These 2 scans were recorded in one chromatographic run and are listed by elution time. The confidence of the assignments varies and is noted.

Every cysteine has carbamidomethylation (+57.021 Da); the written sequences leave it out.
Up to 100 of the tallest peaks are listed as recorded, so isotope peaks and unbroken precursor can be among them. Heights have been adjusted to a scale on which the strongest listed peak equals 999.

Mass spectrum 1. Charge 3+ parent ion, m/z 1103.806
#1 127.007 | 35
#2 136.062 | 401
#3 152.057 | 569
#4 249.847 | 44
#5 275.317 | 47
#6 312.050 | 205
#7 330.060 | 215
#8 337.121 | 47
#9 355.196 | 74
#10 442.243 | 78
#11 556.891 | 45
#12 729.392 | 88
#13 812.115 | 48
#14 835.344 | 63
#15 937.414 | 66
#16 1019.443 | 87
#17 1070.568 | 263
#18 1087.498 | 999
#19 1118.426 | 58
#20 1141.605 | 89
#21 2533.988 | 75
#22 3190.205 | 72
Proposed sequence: S[+79.9663]PHS[+79.9663]PSPIATPPSQSSSCSDAPMLSTVHSAK at M+1
Reliability: 0.15
Next best: S[+79.9663]PHSPS[+79.9663]PIATPPSQSSSCSDAPMLSTVHSAK at M+1 (prob. 0.15); SPHS[+79.9663]PS[+79.9663]PIATPPSQSSSCSDAPMLSTVHSAK at M+1 (prob. 0.10); SPHS[+79.9663]PSPIAT[+79.9663]PPSQSSSCSDAPMLSTVHSAK at M+1 (prob. 0.05)
Peak labels (top candidate): 442.243 y4, 729.392 y7, 1070.568 y10, 1141.605 y11, 1087.498 y21 2+

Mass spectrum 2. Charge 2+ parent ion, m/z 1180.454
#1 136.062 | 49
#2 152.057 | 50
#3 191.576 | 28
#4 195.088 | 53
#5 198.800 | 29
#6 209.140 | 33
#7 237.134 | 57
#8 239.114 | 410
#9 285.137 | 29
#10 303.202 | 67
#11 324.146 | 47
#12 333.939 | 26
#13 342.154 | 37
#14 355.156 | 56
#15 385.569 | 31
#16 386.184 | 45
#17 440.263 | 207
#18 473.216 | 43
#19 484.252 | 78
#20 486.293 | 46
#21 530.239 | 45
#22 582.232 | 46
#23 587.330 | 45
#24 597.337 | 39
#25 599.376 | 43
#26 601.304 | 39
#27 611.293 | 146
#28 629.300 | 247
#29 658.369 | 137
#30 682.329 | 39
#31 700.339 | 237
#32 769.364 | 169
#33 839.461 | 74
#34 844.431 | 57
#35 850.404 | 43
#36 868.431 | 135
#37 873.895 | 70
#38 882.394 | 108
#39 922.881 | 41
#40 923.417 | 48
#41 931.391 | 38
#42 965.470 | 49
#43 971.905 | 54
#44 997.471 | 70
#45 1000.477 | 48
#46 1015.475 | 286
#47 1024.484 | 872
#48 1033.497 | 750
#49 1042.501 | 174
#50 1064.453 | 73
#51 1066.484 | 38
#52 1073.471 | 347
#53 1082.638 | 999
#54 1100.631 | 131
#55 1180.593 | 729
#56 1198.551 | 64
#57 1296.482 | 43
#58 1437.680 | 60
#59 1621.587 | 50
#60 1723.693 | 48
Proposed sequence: HTFSGVAS[+79.9663]VES[+79.9663]SS[+79.9663]GEAFHVGK
Reliability: 0.45
Next best: HTFSGVAS[+79.9663]VES[+79.9663]S[+79.9663]SGEAFHVGK (prob. 0.35); HTFSGVASVES[+79.9663]S[+79.9663]S[+79.9663]GEAFHVGK (prob. 0.10); HTFSGVAS[+79.9663]VESS[+79.9663]S[+79.9663]GEAFHVGK (prob. 0.05)
Peak labels (top candidate): 303.202 y3, 440.263 y4, 587.330 y5, 658.369 y6, 844.431 y8, 239.114 b2, 386.184 b3, 473.216 b4, 530.239 b5, 629.300 b6, 700.339 b7, 1000.477 y10-H3PO4, 611.293 b6-H2O, 682.329 b7-H2O, 769.364 b8-H3PO4, 868.431 b9-H3PO4, 997.471 b10-H3PO4

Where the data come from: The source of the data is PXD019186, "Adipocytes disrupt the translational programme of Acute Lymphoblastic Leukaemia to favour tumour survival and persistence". In terms of species, the sample is from Homo sapiens. Experimental condition: strain: Nalm-6; material: leukaemia cells isolated from co-culture; health: acute lymphoblastic leukaemia; medium: RPMI 1640 with 10% FBS; extract: phosphopeptides (TiO2 enrichment). For digestion, trypsin was used. The experiment used Q Exactive as its mass spectrometer.